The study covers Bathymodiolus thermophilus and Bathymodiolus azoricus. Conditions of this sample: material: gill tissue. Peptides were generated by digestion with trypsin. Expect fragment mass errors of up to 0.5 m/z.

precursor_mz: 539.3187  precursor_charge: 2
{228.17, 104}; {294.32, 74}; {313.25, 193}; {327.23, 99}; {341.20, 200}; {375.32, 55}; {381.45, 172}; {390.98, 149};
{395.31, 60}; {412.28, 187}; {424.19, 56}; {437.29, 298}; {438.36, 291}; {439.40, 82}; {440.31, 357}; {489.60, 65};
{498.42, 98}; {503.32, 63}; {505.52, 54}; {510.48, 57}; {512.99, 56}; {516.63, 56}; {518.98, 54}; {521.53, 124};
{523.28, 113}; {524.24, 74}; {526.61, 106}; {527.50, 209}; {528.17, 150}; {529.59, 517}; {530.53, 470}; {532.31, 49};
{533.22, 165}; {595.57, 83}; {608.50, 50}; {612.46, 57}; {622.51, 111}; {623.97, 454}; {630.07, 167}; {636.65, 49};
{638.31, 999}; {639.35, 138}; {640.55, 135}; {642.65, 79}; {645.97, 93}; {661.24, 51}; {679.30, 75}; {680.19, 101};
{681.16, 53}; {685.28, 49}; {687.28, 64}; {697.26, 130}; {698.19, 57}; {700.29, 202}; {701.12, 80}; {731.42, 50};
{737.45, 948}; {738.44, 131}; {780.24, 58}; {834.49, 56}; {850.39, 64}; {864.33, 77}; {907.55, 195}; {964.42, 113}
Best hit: LGGLVTVGSFK
Match confidence: near certain, 99%
Modified residues: none
Error: -0.1 ppm
Intensity explained: 43%
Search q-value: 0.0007
Measured neutral mass: 1076.623 Da
Residues the ladder does not order: T6-G8, F10-K11
Assigned peaks:
228.17 → b3+
294.32 → y2+
313.25 → a4+
341.20 → b4+
381.45 → y3+
440.31 → b5+
523.28 → b6-H2O+
612.46 → a7+
622.51 → b7-H2O+
638.31 → y6+
639.35 → y6+ M+1
679.30 → b8-H2O+
697.26 → b8+
698.19 → b8+ M+1
737.45 → y7+
738.44 → y7+ M+1
850.39 → y8+
907.55 → y9+
964.42 → y10+